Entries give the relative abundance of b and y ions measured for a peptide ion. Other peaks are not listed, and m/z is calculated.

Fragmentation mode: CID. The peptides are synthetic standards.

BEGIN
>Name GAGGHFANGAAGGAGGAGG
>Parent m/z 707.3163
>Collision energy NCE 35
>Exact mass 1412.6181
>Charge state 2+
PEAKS
- 641.290 : 100 "b17^2"
- 911.412 : 59 "b11"
- 1096.492 : 49 "b14"
- 669.800 : 47 "b18^2"
- 605.771 : 45 "b16^2"
- 840.375 : 44 "b10"
- 503.221 : 40 "y8"
- 574.258 : 38 "y9"
- 598.273 : 33 "b7"
- 968.433 : 25 "b12"
- 1171.524 : 23 "y15"
- 816.359 : 22 "y12"
- 643.287 : 18 "y17^2"
- 1153.513 : 17 "b15"
- 1025.455 : 16 "b13"
- 577.260 : 14 "b15^2"
- 678.806 : 14 "y18^2"
- 243.109 : 12 "b4"
- 527.236 : 12 "b6"
- 318.141 : 11 "y5"
- 446.199 : 10 "y7"
- 614.776 : 9 "y16^2"
- 645.295 : 8 "y10"
- 389.178 : 7 "y6"
- 548.750 : 7 "b14^2"
- 769.338 : 7 "b9"
- 887.397 : 7 "y13"
- 1034.465 : 7 "y14"
- 1210.535 : 6 "b16"
- 380.168 : 5 "b5"
- 513.231 : 5 "b13^2"
- 261.119 : 3 "y4"
- 385.172 : 3 "b9^2"
- 484.720 : 3 "b12^2"
- 586.266 : 2 "y15^2"
- 712.316 : 2 "b8"
END

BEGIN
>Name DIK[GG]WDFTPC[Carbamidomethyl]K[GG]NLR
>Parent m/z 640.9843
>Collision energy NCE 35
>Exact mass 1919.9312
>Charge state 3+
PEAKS
- 451.237 : 100 "y6^2"
- 725.848 : 65 "y10^2"
- 846.917 : 63 "y11^2"
- 901.467 : 42 "y6"
- 471.256 : 36 "b3"
- 501.761 : 23 "y7^2"
- 559.269 : 17 "b8^2"
- 632.809 : 15 "y9^2"
- 1020.479 : 14 "b7"
- 575.295 : 11 "y8^2"
- 903.459 : 8 "y12^2"
- 772.362 : 7 "b5"
- 1002.515 : 7 "y7"
- 402.246 : 6 "y3"
- 229.118 : 5 "b2"
- 510.743 : 5 "b7^2"
- 804.414 : 5 "y5"
- 919.431 : 5 "b6"
- 657.336 : 4 "b4"
- 402.711 : 2 "y5^2"
- 760.354 : 2 "b10^2"
- 873.917 : 2 "b12^2"
- 201.627 : 1 "y3^2"
- 288.203 : 1 "y2"
- 460.219 : 1 "b6^2"
- 644.384 : 1 "y4"
- 1149.583 : 1 "y8"
- 1264.610 : 1 "y9"
END

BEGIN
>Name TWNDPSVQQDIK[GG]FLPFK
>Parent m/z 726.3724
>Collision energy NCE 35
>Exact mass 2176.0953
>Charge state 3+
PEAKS
- 830.956 : 100 "y13^2"
- 288.134 : 20 "b2"
- 391.234 : 12 "y3"
- 504.318 : 11 "y4"
- 517.204 : 11 "b4"
- 651.386 : 7 "y5"
- 893.524 : 6 "y6"
- 689.380 : 5 "y10^2"
- 800.357 : 5 "b7"
- 782.430 : 3 "y12^2"
- 447.266 : 2 "y6^2"
- 561.321 : 2 "y8^2"
- 625.351 : 2 "y9^2"
- 701.289 : 2 "b6"
- 928.416 : 2 "b8"
- 1006.608 : 2 "y7"
- 1121.635 : 2 "y8"
- 1171.501 : 2 "b10"
- 1377.753 : 2 "y10"
- 402.177 : 1 "b3"
- 738.914 : 1 "y11^2"
- 763.865 : 1 "b12^2"
- 837.400 : 1 "b13^2"
- 1038.531 : 1 "y16^2"
- 1249.694 : 1 "y9"
END

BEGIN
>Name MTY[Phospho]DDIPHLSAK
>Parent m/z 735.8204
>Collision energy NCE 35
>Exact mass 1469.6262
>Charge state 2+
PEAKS
- 652.378 : 100 "y6"
- 819.263 : 25 "b6"
- 706.179 : 20 "b5"
- 670.300 : 15 "y11^2"
- 765.462 : 14 "y7"
- 619.776 : 11 "y10^2"
- 591.152 : 9 "b4"
- 1166.459 : 9 "b9"
- 880.489 : 8 "y8"
- 305.182 : 7 "y3"
- 995.516 : 7 "y9"
- 1238.545 : 6 "y10"
- 418.266 : 4 "y4"
- 476.125 : 4 "b3"
- 555.325 : 4 "y5"
- 1053.375 : 4 "b8"
- 662.768 : 3 "b11^2"
- 1324.528 : 3 "b11"
- 1339.593 : 3 "y11"
- 326.692 : 2 "y6^2"
- 627.249 : 2 "b10^2"
- 916.316 : 2 "b7"
- 233.095 : 1 "b2"
- 440.748 : 1 "y8^2"
- 583.733 : 1 "b9^2"
- 1253.491 : 1 "b10"
END

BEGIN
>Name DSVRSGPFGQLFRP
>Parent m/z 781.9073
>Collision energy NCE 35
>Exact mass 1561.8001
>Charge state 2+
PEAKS
- 724.394 : 100 "y13^2"
- 1105.579 : 8 "y10"
- 1018.547 : 5 "y9"
- 961.525 : 4 "y8"
- 717.404 : 3 "y6"
- 1031.490 : 3 "b10"
- 1144.575 : 3 "b11"
- 458.236 : 2 "b4"
- 553.293 : 2 "y10^2"
- 602.289 : 2 "b6"
- 846.410 : 2 "b8"
- 1291.643 : 2 "b12"
- 532.324 : 1 "y4"
- 545.268 : 1 "b5"
- 680.878 : 1 "y12^2"
- 903.432 : 1 "b9"
END

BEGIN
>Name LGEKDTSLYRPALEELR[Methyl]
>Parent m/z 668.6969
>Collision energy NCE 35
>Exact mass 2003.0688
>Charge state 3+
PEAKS
- 788.920 : 100 "y13^2"
- 731.357 : 67 "b7"
- 851.936 : 54 "b15^2"
- 630.833 : 47 "b11^2"
- 302.219 : 29 "y2"
- 852.968 : 21 "y14^2"
- 841.478 : 14 "y7"
- 917.489 : 14 "y15^2"
- 946.000 : 14 "y16^2"
- 582.306 : 9 "b10^2"
- 637.367 : 8 "y10^2"
- 580.825 : 7 "y9^2"
- 680.883 : 7 "y11^2"
- 908.478 : 7 "b16^2"
- 543.277 : 6 "b5"
- 844.441 : 6 "b8"
- 499.293 : 4 "y8^2"
- 644.325 : 4 "b6"
- 722.893 : 4 "b13^2"
- 787.415 : 4 "b14^2"
- 431.261 : 3 "y3"
- 560.304 : 3 "y4"
- 1007.504 : 3 "b9"
- 300.155 : 2 "b3"
- 428.250 : 2 "b4"
- 744.425 : 2 "y6"
- 1160.642 : 2 "y9"
- 1163.605 : 2 "b10"
- 421.243 : 1 "y7^2"
- 673.388 : 1 "y5"
END

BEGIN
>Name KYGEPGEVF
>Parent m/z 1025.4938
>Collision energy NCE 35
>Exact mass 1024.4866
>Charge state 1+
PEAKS
- 860.415 : 100 "b8"
- 548.271 : 68 "y5"
- 761.346 : 38 "b7"
- 478.230 : 14 "b4"
- 897.399 : 12 "y8"
- 575.282 : 4 "b5"
- 632.304 : 4 "b6"
- 677.314 : 3 "y6"
- 734.336 : 3 "y7"
END

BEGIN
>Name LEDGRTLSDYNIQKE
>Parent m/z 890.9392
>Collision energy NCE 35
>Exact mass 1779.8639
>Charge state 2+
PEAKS
- 987.474 : 100 "b9"
- 1377.664 : 68 "b12"
- 1505.723 : 60 "b13"
- 794.404 : 57 "y6"
- 712.362 : 41 "y12^2"
- 1264.580 : 35 "b11"
- 769.876 : 34 "y13^2"
- 1150.537 : 21 "b10"
- 785.415 : 16 "b7"
- 872.447 : 15 "b8"
- 689.336 : 12 "b12^2"
- 817.413 : 12 "b14^2"
- 631.341 : 9 "y5"
- 632.794 : 9 "b11^2"
- 276.155 : 8 "y2"
- 996.463 : 8 "y8"
- 753.365 : 6 "b13^2"
- 404.214 : 5 "y3"
- 517.298 : 5 "y4"
- 571.283 : 5 "b5"
- 672.331 : 4 "b6"
- 909.431 : 4 "y7"
- 1210.595 : 4 "y10"
- 834.397 : 3 "y14^2"
- 1109.547 : 3 "y9"
- 575.772 : 2 "b10^2"
- 393.211 : 1 "b7^2"
END

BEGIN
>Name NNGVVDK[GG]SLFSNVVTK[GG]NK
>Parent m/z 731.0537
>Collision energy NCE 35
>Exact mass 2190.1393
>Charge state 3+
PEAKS
- 703.410 : 100 "y5"
- 982.034 : 64 "y16^2"
- 604.341 : 48 "y4"
- 903.989 : 48 "y14^2"
- 854.455 : 26 "y13^2"
- 503.294 : 21 "y3"
- 695.341 : 19 "b12^2"
- 385.183 : 18 "b4"
- 675.872 : 17 "y11^2"
- 916.521 : 16 "y7"
- 802.478 : 15 "y6"
- 1003.553 : 14 "y8"
- 484.251 : 13 "b5"
- 638.320 : 12 "b11^2"
- 744.876 : 12 "b13^2"
- 796.941 : 12 "y12^2"
- 844.934 : 12 "b15^2"
- 286.115 : 11 "b3"
- 575.814 : 11 "y9^2"
- 966.003 : 11 "b16^2"
- 599.278 : 10 "b6"
- 794.410 : 10 "b14^2"
- 841.416 : 10 "b7"
- 953.523 : 10 "y15^2"
- 229.093 : 9 "b2"
- 502.280 : 9 "y8^2"
- 632.356 : 9 "y10^2"
- 261.156 : 8 "y2"
- 1023.024 : 8 "b17^2"
- 594.804 : 7 "b10^2"
- 1150.621 : 7 "y9"
- 928.448 : 6 "b8"
- 1041.532 : 6 "b9"
- 1188.601 : 6 "b10"
- 458.764 : 5 "y7^2"
- 252.150 : 3 "y3^2"
- 352.208 : 3 "y5^2"
- 401.743 : 3 "y6^2"
- 521.270 : 3 "b9^2"
- 1039.055 : 3 "y17^2"
- 421.212 : 2 "b7^2"
- 464.728 : 2 "b8^2"
- 1275.633 : 2 "b11"
- 302.674 : 1 "y4^2"
END

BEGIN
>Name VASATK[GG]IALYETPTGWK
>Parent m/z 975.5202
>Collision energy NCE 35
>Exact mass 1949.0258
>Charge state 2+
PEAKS
- 1165.589 : 100 "y10"
- 1094.552 : 52 "y9"
- 588.314 : 42 "y5"
- 1278.673 : 42 "y11"
- 689.362 : 41 "y6"
- 818.404 : 41 "y7"
- 785.452 : 38 "b7"
- 856.489 : 25 "b8"
- 1132.636 : 25 "b10"
- 981.468 : 24 "y8"
- 1362.726 : 24 "b12"
- 890.467 : 23 "y15^2"
- 1261.679 : 23 "b11"
- 672.367 : 20 "b6"
- 811.433 : 17 "y13^2"
- 925.986 : 16 "y16^2"
- 846.951 : 13 "y14^2"
- 1520.811 : 11 "y12"
- 760.909 : 8 "y12^2"
- 902.467 : 7 "b16^2"
- 390.214 : 6 "y3"
- 1621.858 : 5 "y13"
- 1803.928 : 5 "b16"
- 333.192 : 3 "y2"
- 631.343 : 3 "b11^2"
- 730.393 : 3 "b13^2"
- 1560.827 : 3 "b14"
- 329.182 : 2 "b4"
- 430.230 : 2 "b5"
- 485.290 : 2 "b9^2"
- 491.261 : 2 "y4"
- 583.298 : 2 "y10^2"
- 639.840 : 2 "y11^2"
- 681.867 : 2 "b12^2"
- 1617.848 : 2 "b15"
- 547.779 : 1 "y9^2"
- 809.428 : 1 "b15^2"
END

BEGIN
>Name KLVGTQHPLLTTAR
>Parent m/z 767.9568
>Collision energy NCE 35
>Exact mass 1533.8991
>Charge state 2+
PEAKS
- 908.531 : 100 "y8"
- 647.367 : 71 "y12^2"
- 703.909 : 49 "y13^2"
- 1194.659 : 48 "y11"
- 771.472 : 38 "y7"
- 1036.590 : 33 "y9"
- 627.382 : 24 "b6"
- 448.251 : 21 "y4"
- 597.833 : 18 "y11^2"
- 1087.662 : 18 "b10"
- 561.336 : 16 "y5"
- 1137.637 : 15 "y10"
- 1293.727 : 15 "y12"
- 341.255 : 8 "b3"
- 974.578 : 8 "b9"
- 499.324 : 7 "b5"
- 674.420 : 7 "y6"
- 1360.795 : 7 "b13"
- 347.204 : 6 "y3"
- 861.494 : 6 "b8"
- 454.769 : 5 "y8^2"
- 1188.710 : 5 "b11"
- 386.240 : 4 "y7^2"
- 398.276 : 4 "b4"
- 544.335 : 3 "b10^2"
- 680.901 : 3 "b13^2"
- 1406.811 : 3 "y13"
- 246.156 : 2 "y2"
- 431.251 : 2 "b8^2"
- 487.793 : 2 "b9^2"
- 518.799 : 2 "y9^2"
- 569.322 : 2 "y10^2"
- 242.186 : 1 "b2"
- 594.859 : 1 "b11^2"
- 645.382 : 1 "b12^2"
- 1289.758 : 1 "b12"
END